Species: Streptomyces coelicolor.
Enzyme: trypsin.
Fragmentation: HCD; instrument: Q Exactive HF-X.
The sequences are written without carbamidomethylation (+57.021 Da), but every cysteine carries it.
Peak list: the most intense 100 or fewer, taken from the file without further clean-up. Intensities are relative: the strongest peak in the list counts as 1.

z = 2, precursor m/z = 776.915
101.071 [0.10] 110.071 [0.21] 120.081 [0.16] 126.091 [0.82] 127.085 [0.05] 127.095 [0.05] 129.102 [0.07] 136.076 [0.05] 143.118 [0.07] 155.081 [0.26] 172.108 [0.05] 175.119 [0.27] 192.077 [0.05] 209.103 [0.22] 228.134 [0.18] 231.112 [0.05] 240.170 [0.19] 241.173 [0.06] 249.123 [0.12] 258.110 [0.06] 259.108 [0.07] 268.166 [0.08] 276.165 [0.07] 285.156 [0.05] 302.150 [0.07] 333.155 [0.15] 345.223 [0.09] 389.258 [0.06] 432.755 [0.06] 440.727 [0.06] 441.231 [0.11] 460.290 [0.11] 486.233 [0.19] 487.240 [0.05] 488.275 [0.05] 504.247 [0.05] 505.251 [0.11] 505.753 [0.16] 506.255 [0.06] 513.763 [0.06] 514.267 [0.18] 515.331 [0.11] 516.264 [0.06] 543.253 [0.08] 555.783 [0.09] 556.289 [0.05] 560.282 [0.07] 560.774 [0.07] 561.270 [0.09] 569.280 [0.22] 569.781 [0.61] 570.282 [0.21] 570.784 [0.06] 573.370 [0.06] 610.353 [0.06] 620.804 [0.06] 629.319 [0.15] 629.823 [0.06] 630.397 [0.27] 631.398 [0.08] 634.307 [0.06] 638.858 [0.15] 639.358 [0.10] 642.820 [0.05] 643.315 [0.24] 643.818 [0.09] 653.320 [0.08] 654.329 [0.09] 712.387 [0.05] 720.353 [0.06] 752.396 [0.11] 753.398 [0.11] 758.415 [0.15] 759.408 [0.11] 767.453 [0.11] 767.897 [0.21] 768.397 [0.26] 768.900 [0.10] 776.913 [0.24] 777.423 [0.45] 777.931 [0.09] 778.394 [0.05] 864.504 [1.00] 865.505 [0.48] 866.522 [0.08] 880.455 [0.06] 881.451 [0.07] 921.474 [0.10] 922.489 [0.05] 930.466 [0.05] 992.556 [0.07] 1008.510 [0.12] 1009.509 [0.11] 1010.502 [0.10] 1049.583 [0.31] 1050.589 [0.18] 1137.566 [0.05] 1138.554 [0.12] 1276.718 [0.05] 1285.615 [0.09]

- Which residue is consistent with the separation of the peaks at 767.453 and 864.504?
  The gap is 97.051, which matches proline (P), residue mass 97.053.

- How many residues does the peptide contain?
  It contains 14 residues.

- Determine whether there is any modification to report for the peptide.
  Yes. What should be reported: acetylation on K4.

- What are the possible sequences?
    EFGK(ac)GQPHGLALTR [0.99]

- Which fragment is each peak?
  y1 +R 175.119; y2 +T 276.165; y3 +L 389.258; y4 +A 460.290; y5 +L 573.370; y6 +G 630.397; y7 +H 767.453; y8 +P 864.504; y8^2+ 432.755; y9 +Q 992.556; y10 +G 1049.583; y11^2+ +K(ac) 610.353; y12 +G 1276.718; y12^2+ 638.858; y13^2+ +F 712.387; b4 504.247; b5 +G 561.270; y9-17^2+ 488.275; b2-18 259.108; b4-18 486.233; b5-18 543.253; a2 249.123; parent-18^2+ 767.897; parent-17^2+ 768.397; parent^2+ 776.913; internal GK(ac)G 285.156; immonium Q 101.071; immonium H 110.071; immonium F 120.081; immonium K(ac)-17 126.091; immonium K(ac) 143.118; immonium K(ac)-17 13C 127.095; b4-18 13C 487.240; y6 13C 631.398; y12^2+ 13C 639.358; parent-17^2+ 13C 768.900; y8 13C 865.505; y10 13C 1050.589

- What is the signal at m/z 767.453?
  m/z 767.453, ion y7, the last 7 residues (HGLALTR), charge 1+.

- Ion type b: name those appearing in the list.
  b4 and b5.

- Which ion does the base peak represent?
  m/z 864.504, ion y8, the last 8 residues (PHGLALTR), charge 1+.

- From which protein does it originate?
  Transketolase (tktA1, Q9XAC1), residues 537 to 550.